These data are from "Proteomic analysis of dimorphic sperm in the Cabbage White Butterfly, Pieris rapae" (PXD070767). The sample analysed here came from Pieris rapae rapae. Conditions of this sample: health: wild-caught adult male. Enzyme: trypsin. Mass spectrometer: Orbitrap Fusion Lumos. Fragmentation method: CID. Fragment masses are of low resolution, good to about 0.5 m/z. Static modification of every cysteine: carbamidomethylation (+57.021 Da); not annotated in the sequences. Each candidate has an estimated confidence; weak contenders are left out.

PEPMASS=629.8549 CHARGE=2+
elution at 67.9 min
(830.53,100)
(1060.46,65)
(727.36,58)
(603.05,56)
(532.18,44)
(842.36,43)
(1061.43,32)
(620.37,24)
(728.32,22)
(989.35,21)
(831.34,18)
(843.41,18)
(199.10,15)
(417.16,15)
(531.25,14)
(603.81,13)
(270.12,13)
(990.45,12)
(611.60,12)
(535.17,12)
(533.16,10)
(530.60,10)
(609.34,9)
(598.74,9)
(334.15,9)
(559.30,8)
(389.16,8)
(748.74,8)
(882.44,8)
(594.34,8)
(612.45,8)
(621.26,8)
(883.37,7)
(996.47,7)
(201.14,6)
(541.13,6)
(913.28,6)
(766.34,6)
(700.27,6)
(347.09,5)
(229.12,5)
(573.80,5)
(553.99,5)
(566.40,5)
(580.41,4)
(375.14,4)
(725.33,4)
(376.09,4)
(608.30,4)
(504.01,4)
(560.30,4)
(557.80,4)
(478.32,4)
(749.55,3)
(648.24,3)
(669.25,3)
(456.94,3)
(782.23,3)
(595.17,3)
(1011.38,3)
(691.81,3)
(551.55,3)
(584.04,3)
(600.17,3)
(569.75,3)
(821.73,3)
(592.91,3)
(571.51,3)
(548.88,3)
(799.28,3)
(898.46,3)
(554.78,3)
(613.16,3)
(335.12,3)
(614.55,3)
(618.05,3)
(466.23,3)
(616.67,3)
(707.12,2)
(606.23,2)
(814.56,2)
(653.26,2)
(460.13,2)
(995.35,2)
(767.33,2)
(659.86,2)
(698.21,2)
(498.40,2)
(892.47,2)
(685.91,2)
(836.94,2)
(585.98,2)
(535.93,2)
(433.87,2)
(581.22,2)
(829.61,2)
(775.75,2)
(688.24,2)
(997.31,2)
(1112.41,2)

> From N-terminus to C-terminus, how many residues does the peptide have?
A total of 12 residues.

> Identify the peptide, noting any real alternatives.
VVAFDPAPTLTK
ID confidence: 99%
Could also be: none close

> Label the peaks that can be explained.
559.30 y_5+; 727.36 y_7+ +PA; 842.36 y_8+ +D; 989.35 y_9+ +F; 1060.46 y_10+ +A; 531.25 y_10++; 199.10 b_2+ +VV; 270.12 b_3+ +A; 417.16 b_4+ +F; 532.18 b_5+ +D; 700.27 b_7+ +PA; 898.46 b_9+ +PT; 1011.38 b_10+ +L; 1112.41 b_11+ +T; 389.16 a_4+; 533.16 b_5+ 13C; 560.30 y_5+ 13C; 728.32 y_7+ 13C; 843.41 y_8+ 13C; 990.45 y_9+ 13C; 1061.43 y_10+ 13C

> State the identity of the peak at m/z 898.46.
What appears at m/z 898.46 is b_9+, namely the first 9 residues (VVAFDPAPT), charge 1+.

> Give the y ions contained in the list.
y5, y7, y8, y9 and y10.

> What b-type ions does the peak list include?
b2, b3, b4, b5, b7, b9, b10 and b11.